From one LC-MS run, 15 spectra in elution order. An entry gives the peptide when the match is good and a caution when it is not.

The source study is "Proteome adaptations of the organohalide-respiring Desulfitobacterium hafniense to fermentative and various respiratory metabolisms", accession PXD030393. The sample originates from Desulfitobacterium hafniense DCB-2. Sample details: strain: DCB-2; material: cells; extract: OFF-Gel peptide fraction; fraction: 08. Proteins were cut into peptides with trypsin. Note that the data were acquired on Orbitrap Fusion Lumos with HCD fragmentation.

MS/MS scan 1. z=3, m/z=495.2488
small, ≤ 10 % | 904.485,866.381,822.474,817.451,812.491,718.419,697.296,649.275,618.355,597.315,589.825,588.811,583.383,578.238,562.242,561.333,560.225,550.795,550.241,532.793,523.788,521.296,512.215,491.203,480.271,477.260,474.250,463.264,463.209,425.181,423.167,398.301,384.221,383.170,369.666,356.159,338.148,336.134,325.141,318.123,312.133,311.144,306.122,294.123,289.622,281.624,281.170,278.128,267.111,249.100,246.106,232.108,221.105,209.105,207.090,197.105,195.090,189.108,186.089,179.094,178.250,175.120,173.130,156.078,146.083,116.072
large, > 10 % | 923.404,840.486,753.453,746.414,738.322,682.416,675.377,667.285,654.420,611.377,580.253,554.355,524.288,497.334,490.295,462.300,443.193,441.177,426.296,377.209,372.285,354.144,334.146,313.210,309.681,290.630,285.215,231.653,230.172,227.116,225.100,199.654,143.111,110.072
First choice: [+229.1629]-M[+15.9949]IAGGAASHSEHA
Confidence: very strong, 99%
Competing matches: none found
Error: +10.6 ppm; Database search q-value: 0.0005; Source protein: Carbon monoxide dehydrogenase (Dhaf_2798, B8FXA3); Observed mass: 1482.725 Da
Explained peaks:
110.072,imm. H
186.089,internal-AGG
197.105,internal-SH-CO
207.090,internal-SH-H2O
209.105,y2-H2O
225.100,internal-SH
227.116,y2
230.172,whole tag
249.100,internal-EH-H2O
267.111,internal-EH
281.624,y5-H2O^2
290.630,y5^2
294.123,internal-SHS-H2O
312.133,internal-SHS
325.141,y6-H2O^2
334.146,y6^2
336.134,internal-HSE-H2O
338.148,y3-H2O
354.144,internal-HSE
356.159,y3
369.666,y7^2
377.209,b1
383.170,internal-ASHS
425.181,y4-H2O
426.296,b2-CH4SO
441.177,internal-SHSE
443.193,y4
462.300,a2
490.295,b2
491.203,internal-HSEH
497.334,b3-CH4SO
554.355,b4-CH4SO
561.333,b3
562.242,y5-H2O
580.253,y5
611.377,b5-CH4SO
618.355,b4
649.275,y6-H2O
667.285,y6
675.377,b5
682.416,b6-CH4SO
718.419,a6
738.322,y7
746.414,b6
753.453,b7-CH4SO
817.451,b7
840.486,b8-CH4SO
866.381,y9
904.485,b8
923.404,y10

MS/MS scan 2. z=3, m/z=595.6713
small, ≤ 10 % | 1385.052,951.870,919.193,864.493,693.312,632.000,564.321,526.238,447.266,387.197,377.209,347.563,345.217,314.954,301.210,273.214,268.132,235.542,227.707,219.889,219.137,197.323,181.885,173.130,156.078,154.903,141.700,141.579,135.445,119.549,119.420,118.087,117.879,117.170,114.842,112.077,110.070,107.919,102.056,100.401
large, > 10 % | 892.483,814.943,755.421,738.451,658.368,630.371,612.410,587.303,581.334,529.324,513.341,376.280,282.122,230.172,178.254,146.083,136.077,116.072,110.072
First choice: [+229.1629]-ALDEPHH[+15.9949]QVHK[+229.1629]
Confidence: moderate, 70%
Competing matches: none found
Observed mass: 1783.992 Da
Explained peaks:
102.056,imm. E
110.072,imm. H
230.172,whole tag
273.214,a1
282.122,internal-H[+15.9949]Q
301.210,b1
376.280,y1
447.266,y5^2
513.341,y2
529.324,b3
564.321,y7^2
587.303,b8^2
612.410,y3
630.371,a4
658.368,b4
755.421,b5
864.493,a6
892.483,b6

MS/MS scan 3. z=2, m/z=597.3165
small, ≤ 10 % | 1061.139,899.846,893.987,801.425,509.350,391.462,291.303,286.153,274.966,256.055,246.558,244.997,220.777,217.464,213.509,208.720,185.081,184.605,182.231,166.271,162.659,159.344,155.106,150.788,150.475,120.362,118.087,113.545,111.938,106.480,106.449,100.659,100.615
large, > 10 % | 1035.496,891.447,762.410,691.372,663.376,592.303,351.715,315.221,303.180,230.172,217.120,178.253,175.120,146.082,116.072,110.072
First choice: [+229.1629]-M[+31.9898]AAGVAEGAR
Confidence: strong, 90%
Competing matches: none found
Error: +9.3 ppm; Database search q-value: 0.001; Source protein: Flavodoxin (Dhaf_0741, B8FW19); Observed mass: 1192.618 Da
Explained peaks:
175.120,y1
230.172,whole tag
286.153,y3-NH3
303.180,y3
592.303,b4
663.376,a5
691.372,b5
762.410,b6
801.425,y9
891.447,b7

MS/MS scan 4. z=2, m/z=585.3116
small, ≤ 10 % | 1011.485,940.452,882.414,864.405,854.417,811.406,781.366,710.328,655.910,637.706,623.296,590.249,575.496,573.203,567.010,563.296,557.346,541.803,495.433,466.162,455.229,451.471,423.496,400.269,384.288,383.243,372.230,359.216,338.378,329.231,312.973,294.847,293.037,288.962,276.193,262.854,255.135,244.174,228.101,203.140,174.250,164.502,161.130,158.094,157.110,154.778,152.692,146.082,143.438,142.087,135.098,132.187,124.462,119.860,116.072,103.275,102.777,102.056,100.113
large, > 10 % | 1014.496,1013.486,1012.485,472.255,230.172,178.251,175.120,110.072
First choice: [+229.1629]-ETM[+31.9898]SATIR
Confidence: strong, 90%
Competing matches: none found
Error: +10.7 ppm; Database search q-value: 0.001; Source protein: Peptidoglycan-binding LysM (Dhaf_2152, B8FS48); Observed mass: 1168.609 Da
Explained peaks:
102.056,imm. E
157.110,y1-H2O
158.094,y1-NH3
175.120,y1
230.172,whole tag
359.216,b1
372.230,y3-NH3
623.296,b3
710.328,b4
781.366,b5
811.406,y7
854.417,a6
864.405,b6-H2O
882.414,b6

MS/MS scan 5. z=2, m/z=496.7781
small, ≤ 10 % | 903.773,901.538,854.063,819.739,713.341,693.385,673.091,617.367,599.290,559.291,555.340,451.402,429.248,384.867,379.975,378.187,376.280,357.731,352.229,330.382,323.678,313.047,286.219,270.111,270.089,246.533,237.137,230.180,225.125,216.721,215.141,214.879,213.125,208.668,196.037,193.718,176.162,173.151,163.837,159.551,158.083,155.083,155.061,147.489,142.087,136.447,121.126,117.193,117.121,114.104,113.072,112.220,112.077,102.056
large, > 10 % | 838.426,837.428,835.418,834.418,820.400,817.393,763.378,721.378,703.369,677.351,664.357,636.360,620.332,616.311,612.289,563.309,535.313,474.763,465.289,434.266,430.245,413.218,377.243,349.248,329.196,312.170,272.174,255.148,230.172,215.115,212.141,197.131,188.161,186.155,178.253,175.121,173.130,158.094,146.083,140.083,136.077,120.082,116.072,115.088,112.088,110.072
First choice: [+229.1629]-FGQ[+0.9840]TGPR
Confidence: very strong, 99%
Competing matches: none found
Error: +12.7 ppm; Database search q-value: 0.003; Source protein: 1,4-dihydroxy-2-naphthoyl-CoA synthase (menB, B8FTZ0); Observed mass: 991.542 Da
Explained peaks:
112.088,imm. R-NH3
120.082,imm. F
158.094,y1-NH3
175.121,y1
230.172,whole tag
255.148,y2-NH3
272.174,y2
312.170,y3-NH3
329.196,y3
349.248,a1
377.243,b1
413.218,y4-NH3
430.245,y4
434.266,b2
535.313,a3
559.291,y5
563.309,b3
599.290,y6-NH3
616.311,y6
636.360,a4
664.357,b4
693.385,a5
703.369,b5-H2O
721.378,b5

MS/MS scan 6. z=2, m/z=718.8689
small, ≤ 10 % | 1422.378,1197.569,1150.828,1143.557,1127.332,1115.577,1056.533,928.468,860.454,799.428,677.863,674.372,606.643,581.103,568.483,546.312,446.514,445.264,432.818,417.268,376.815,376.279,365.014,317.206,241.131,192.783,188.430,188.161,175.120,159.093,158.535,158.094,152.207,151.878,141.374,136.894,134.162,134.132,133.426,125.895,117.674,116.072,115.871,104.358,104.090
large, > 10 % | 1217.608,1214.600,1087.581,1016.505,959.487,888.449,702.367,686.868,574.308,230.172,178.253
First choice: [+229.1629]-SQEQWAGVM[+15.9949]R
Confidence: very strong, 99%
Competing matches: none found
Error: +10.5 ppm; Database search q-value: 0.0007; Source protein: Tryptophanase (tnaA, Q24Q61); Observed mass: 1435.723 Da
Explained peaks:
158.094,y1-NH3
159.093,imm. W
175.120,y1
230.172,whole tag
317.206,b1
417.268,a2
445.264,b2
546.312,a3
574.308,b3
674.372,a4
686.868,precursor-CH4SO^2
702.367,b4
799.428,y7-CH4SO
860.454,a5
888.449,b5
928.468,y8-CH4SO
959.487,b6
1016.505,b7
1056.533,y9-CH4SO
1087.581,a8
1115.577,b8

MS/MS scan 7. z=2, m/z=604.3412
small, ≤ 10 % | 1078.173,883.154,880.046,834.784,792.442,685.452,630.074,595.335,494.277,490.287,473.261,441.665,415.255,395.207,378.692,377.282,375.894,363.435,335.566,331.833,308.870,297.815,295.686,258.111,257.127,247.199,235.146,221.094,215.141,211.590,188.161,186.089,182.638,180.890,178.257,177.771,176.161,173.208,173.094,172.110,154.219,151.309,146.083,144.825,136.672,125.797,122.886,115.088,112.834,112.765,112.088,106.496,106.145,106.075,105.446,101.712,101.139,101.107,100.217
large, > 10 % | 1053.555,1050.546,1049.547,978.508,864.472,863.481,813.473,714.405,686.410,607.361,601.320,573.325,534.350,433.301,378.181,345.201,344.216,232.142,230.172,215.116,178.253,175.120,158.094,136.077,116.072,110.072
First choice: [+229.1629]-N[+0.9840]AGQIVYGR
Confidence: very strong, 98%
Competing matches: none found
Error: +9.8 ppm; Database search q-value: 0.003; Source protein: Flagellar hook protein FlgE (Dhaf_4124, B8FTP1); Observed mass: 1206.668 Da
Explained peaks:
112.088,imm. R-NH3
136.077,imm. Y
158.094,y1-NH3
175.120,y1
186.089,internal-GQ
215.116,y2-NH3
221.094,internal-YG
230.172,whole tag
232.142,y2
257.127,internal-AGQ
345.201,b1
378.181,y3-NH3
395.207,y3
473.261,b3
494.277,y4
573.325,a4
595.335,precursor-H2O^2
601.320,b4
607.361,y5
686.410,a5
714.405,b5
792.442,y7
813.473,b6
863.481,y8

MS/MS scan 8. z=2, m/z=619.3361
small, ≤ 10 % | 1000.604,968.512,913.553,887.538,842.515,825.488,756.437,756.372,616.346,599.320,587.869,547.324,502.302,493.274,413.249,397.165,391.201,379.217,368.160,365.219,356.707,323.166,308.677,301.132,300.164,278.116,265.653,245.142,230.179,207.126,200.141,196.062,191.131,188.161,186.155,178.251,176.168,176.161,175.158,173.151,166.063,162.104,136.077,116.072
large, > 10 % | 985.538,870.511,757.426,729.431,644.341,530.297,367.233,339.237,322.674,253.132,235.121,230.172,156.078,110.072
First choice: [+229.1629]-HYNLIDPH
Confidence: very strong, 99%
Competing matches: none found
Error: +9.9 ppm; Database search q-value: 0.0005; Source protein: Ribonucleoside-diphosphate reductase (Dhaf_0267, B8G0R6); Observed mass: 1236.658 Da
Explained peaks:
110.072,imm. H
136.077,imm. Y
156.078,y1
230.172,whole tag
235.121,y2-H2O
253.132,y2
278.116,internal-YN
339.237,a1
367.233,b1
368.160,y3
379.217,b4^2
391.201,internal-YNL
493.274,b6^2
502.302,a2
530.297,b2
616.346,a3
644.341,b3
729.431,a4
757.426,b4
842.515,a5
870.511,b5
968.512,b6-NH3
985.538,b6

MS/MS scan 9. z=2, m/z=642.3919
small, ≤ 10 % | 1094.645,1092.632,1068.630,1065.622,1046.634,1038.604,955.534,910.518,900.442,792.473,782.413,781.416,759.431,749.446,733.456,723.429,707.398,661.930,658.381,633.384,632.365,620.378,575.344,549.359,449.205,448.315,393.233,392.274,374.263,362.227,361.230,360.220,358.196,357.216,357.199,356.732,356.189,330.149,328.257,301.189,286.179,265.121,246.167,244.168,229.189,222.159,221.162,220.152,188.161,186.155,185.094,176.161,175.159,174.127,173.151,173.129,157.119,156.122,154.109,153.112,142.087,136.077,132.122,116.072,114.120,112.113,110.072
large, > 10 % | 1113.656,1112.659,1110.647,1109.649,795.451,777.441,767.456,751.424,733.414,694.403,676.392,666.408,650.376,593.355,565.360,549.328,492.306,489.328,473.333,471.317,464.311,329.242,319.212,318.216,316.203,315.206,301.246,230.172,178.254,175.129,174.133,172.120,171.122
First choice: [+229.1629]-VYTTTP[+15.9949]K[+229.1629]
Confidence: strong, 90%
Competing matches: none found
Error: +12.0 ppm; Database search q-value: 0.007; Source protein: Small ribosomal subunit protein uS12 (rpsL, B8G1W1); Observed mass: 1282.769 Da
Explained peaks:
136.077,imm. Y
230.172,whole tag
265.121,internal-YT
301.246,a1
329.242,b1
464.311,a2
471.317,y2-H2O
489.328,y2
492.306,b2
565.360,a3
575.344,b3-H2O
593.355,b3
633.384,precursor-H2O^2
666.408,a4
676.392,b4-H2O
694.403,b4
767.456,a5
777.441,b5-H2O
792.473,y5
795.451,b5
955.534,y6

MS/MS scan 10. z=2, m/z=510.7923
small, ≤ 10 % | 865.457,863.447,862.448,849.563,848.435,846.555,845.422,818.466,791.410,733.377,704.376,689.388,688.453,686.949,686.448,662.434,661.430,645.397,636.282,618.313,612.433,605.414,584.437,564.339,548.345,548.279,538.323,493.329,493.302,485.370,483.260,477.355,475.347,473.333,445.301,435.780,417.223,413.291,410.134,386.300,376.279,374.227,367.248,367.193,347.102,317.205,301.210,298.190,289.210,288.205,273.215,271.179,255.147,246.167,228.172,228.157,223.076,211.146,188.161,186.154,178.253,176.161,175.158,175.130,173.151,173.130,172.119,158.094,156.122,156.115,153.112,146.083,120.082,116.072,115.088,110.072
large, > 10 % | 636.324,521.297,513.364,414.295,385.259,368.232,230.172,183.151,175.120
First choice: [+229.1629]-SGFDPIR
Confidence: very strong, 99%
Competing matches: none found
Error: +9.6 ppm; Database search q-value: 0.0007; Source protein: Ribonuclease Y (rny, Q24W62); Observed mass: 1019.570 Da
Explained peaks:
120.082,imm. F
158.094,y1-NH3
175.120,y1
183.151,internal-PI-CO
211.146,internal-PI
230.172,whole tag
271.179,y2-NH3
288.205,y2
289.210,a1
317.205,b1
367.248,y3-H2O
368.232,y3-NH3
374.227,b2
385.259,y3
483.260,y4-NH3
493.302,a3
521.297,b3
618.313,b4-H2O
636.324,b4
704.376,y6
733.377,b5

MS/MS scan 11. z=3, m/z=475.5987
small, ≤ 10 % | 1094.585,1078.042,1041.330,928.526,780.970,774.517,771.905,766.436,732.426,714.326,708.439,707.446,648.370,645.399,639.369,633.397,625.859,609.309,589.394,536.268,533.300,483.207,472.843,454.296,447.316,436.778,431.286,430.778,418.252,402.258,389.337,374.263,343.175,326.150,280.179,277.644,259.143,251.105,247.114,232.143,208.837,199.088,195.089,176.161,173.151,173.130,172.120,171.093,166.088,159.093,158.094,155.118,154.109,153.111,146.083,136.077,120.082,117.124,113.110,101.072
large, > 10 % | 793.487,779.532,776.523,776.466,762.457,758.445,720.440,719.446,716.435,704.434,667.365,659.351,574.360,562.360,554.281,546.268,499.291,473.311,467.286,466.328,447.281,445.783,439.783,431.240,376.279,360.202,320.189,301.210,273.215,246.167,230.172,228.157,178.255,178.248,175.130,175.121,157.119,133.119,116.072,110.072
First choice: VM[+15.9949]IHGLVLDAQGR
Confidence: very strong, 99%
Competing matches: none found
Error: +9.6 ppm; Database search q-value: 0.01; Source protein: Valine--tRNA ligase (valS, B8FVG4); Observed mass: 1423.774 Da
Explained peaks:
101.072,imm. Q
110.072,imm. H
158.094,y1-NH3
175.121,y1
232.143,y2
247.114,b2
277.644,b5^2
343.175,y3-NH3
360.202,b3
431.240,y4
533.300,b10^2
536.268,b5-H2O
546.268,y5
554.281,b5
639.369,a6
659.351,y6
667.365,b6
766.436,b7
928.526,y9

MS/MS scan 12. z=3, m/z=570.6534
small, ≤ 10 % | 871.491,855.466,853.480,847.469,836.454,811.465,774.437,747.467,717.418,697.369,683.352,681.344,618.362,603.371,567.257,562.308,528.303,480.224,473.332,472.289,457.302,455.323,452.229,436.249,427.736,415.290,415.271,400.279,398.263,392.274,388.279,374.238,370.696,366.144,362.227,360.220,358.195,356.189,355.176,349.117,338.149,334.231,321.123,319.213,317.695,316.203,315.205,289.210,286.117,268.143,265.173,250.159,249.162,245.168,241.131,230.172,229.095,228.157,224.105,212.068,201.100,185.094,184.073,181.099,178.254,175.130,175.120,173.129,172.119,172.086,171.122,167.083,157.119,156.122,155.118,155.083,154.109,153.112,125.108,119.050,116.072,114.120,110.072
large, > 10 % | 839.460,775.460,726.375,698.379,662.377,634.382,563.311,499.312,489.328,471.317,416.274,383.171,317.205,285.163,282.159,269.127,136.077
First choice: [+229.1629]-SVM[+15.9949]YIPGNNP[+15.9949]K[+229.1629]
Confidence: strong, 90%
Competing matches: none found
Error: +9.3 ppm; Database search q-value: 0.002; Source protein: Citryl-CoA lyase (Dhaf_3086, B8G048); Observed mass: 1708.938 Da
Explained peaks:
136.077,imm. Y
155.083,internal-PG
201.100,internal-NN-CO
229.095,internal-NN
230.172,whole tag
245.168,y2^2
269.127,internal-PGN
286.117,internal-GNN
289.210,a1
317.205,b1
383.171,internal-PGNN
388.279,a2
398.263,b2-H2O
416.274,b2
427.736,y6-NH3^2
436.249,y6^2
471.317,y2-H2O
489.328,y2
499.312,b3-CH4SO
563.311,b3
603.371,y3
662.377,b4-CH4SO
698.379,a4
717.418,y4
726.375,b4
774.437,y5
775.460,b5-CH4SO
811.465,a5
839.460,b5
871.491,y6

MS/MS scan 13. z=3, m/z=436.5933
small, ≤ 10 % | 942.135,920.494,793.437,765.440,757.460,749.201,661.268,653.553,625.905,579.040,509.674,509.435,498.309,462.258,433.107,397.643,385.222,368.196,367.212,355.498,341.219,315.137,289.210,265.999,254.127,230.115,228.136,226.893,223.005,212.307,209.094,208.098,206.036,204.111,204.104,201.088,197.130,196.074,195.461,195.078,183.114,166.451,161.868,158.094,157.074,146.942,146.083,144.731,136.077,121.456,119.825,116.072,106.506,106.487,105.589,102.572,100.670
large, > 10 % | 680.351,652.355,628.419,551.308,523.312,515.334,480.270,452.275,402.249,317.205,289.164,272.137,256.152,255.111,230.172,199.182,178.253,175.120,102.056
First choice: [+229.1629]-SYAEILLNR
Confidence: very strong, 99%
Competing matches: none found
Error: +10.1 ppm; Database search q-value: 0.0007; Source protein: CO-methylating acetyl-CoA synthase (Dhaf_2797, B8FXA2); Observed mass: 1306.758 Da
Explained peaks:
102.056,imm. E
136.077,imm. Y
158.094,y1-NH3
175.120,y1
201.088,internal-AE
228.136,internal-LN
230.172,whole tag
272.137,y2-NH3
289.164,y2
289.210,a1
317.205,b1
341.219,internal-LLN
385.222,y3-NH3
402.249,y3
452.275,a2
462.258,b2-H2O
480.270,b2
498.309,y4-NH3
515.334,y4
523.312,a3
551.308,b3
628.419,y5
652.355,a4
680.351,b4
757.460,y6
765.440,a5
793.437,b5

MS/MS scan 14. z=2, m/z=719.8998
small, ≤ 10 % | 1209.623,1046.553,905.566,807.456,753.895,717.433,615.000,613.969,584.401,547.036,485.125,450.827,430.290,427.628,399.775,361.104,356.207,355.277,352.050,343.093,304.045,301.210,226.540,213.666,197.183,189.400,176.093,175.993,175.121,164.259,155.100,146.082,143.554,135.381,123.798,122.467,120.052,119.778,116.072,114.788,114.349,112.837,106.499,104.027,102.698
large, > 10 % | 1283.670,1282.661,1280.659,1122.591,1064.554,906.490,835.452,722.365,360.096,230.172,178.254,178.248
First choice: [+229.1629]-SLM[+31.9898]ELAASISR
Confidence: strong, 85%
Competing matches: none found
Error: +10.4 ppm; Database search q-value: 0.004; Source protein: Threonine--tRNA ligase (thrS, B8FZH0); Observed mass: 1437.785 Da
Explained peaks:
175.121,y1
230.172,whole tag
430.290,b2
717.433,y7
722.365,b4
807.456,a5
835.452,b5
906.490,b6
1046.553,b8-H2O
1064.554,b8
1122.591,y10

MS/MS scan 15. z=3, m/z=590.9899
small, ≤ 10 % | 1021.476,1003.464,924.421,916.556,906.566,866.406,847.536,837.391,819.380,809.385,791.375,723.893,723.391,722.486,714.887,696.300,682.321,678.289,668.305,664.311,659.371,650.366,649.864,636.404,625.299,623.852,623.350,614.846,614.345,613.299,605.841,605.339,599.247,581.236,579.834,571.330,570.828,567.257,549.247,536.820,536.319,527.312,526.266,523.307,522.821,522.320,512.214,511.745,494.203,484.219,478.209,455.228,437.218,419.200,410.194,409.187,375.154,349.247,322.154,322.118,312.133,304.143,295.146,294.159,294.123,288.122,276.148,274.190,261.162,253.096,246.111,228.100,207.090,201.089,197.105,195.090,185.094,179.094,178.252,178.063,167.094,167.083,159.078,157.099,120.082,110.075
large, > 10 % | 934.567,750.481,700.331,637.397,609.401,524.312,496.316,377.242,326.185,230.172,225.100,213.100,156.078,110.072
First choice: [+229.1629]-FFLIPSHSSAEIGH
Confidence: very strong, 99%
Competing matches: none found
Error: +9.9 ppm; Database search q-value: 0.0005; Source protein: Nicotinate-nucleotide--dimethylbenzimidazole phosphoribosyltransferase (cobT, B8G2F3); Observed mass: 1769.948 Da
Explained peaks:
110.072,imm. H
120.082,imm. F
156.078,y1
157.099,internal-PS-CO
159.078,internal-SA
167.083,internal-PS-H2O
185.094,internal-PS
195.090,y2-H2O
197.105,internal-SH-CO
201.089,internal-AE
207.090,internal-SH-H2O
213.100,y2
225.100,internal-SH
228.100,internal-SSA-H2O
230.172,whole tag
246.111,internal-SSA
261.162,internal-FL
288.122,internal-SAE
294.123,internal-SHS-H2O
304.143,internal-PSH-H2O
312.133,internal-SHS
322.154,internal-PSH
326.185,y3
349.247,a1
375.154,internal-SSAE
377.242,b1
409.187,internal-PSHS
410.194,y8-H2O^2
419.200,y8^2
437.218,y4-H2O
455.228,y4
496.316,a2
524.312,b2
526.266,y5
527.312,b7-H2O^2
536.319,b7^2
567.257,internal-PSHSSA
570.828,b8-H2O^2
571.330,b8-H2O^2 isotope
579.834,b8^2
609.401,a3
613.299,y6
614.345,b9-H2O^2
623.350,b9^2
623.852,b9^2 isotope
637.397,b3
649.864,b10-H2O^2
682.321,y7-H2O
700.331,y7
722.486,a4
723.391,b11^2
723.893,b11^2 isotope
750.481,b4
819.380,y8-H2O
837.391,y8
847.536,b5
916.556,b6-H2O
924.421,y9
934.567,b6
1003.464,y10-H2O
1021.476,y10